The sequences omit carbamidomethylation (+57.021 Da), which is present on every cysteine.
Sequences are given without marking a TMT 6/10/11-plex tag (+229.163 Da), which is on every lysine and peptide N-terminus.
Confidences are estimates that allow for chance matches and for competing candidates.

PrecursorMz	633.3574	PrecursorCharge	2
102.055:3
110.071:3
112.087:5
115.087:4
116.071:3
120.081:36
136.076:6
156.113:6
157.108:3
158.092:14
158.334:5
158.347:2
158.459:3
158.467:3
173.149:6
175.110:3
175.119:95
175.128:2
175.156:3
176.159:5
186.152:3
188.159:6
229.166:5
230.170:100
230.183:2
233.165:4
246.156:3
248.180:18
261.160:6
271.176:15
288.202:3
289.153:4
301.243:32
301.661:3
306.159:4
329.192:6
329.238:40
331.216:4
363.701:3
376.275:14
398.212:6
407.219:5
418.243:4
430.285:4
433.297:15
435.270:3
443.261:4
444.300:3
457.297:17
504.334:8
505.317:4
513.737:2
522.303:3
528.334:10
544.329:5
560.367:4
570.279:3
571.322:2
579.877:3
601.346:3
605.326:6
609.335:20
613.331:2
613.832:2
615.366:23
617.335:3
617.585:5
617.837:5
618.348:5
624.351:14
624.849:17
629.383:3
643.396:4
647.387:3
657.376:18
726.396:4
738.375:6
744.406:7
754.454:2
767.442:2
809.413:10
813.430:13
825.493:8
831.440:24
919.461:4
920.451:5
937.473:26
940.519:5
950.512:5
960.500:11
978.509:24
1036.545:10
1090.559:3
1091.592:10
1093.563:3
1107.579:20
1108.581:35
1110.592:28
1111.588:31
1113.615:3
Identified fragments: 102.055 (Imm-E) | 112.087 (Imm-R-NH3) | 120.081 (Imm-F) | 157.108 (y1-H2O) | 158.092 (y1-NH3) | 175.119 (y1) | 230.170 (whole tag) | 233.165 (int(FI-CO)) | 261.160 (int(FI)) | 271.176 (y2-NH3) | 288.202 (y2) | 301.243 (a1) | 329.238 (b1) | 418.243 (y3-NH3) | 435.270 (y3) | 457.297 (b2) | 522.303 (y4) | 528.334 (b3) | 609.335 (y5) | 624.351 (precursor-H2O²⁺) | 624.849 (precursor-H2O²⁺+i) | 629.383 (a4) | 657.376 (b4) | 726.396 (b5-H2O) | 738.375 (y6) | 744.406 (b5) | 809.413 (y7) | 813.430 (b6-H2O) | 831.440 (b6) | 919.461 (y8-H2O) | 920.451 (y8-NH3) | 937.473 (y8) | 950.512 (a7) | 960.500 (b7-H2O) | 978.509 (b7) | 1091.592 (b8)
Sequences that fit: {"VQAESSFIR": "99%"}
Chemical formula: C53[13C]4H93N14[15N]O17
Theoretical neutral mass: 1264.6978 Da
Error: +1.9 ppm
Cleavages seen: 8 of 8
Neutral mass: 1264.700 Da
Order not shown by the fragments: none

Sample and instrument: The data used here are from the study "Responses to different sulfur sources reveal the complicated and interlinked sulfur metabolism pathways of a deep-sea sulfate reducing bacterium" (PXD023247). Sample organism: Oceanidesulfovibrio marinus. Peptides were generated by digestion with trypsin. Note that the data were acquired on Q Exactive Plus with HCD fragmentation.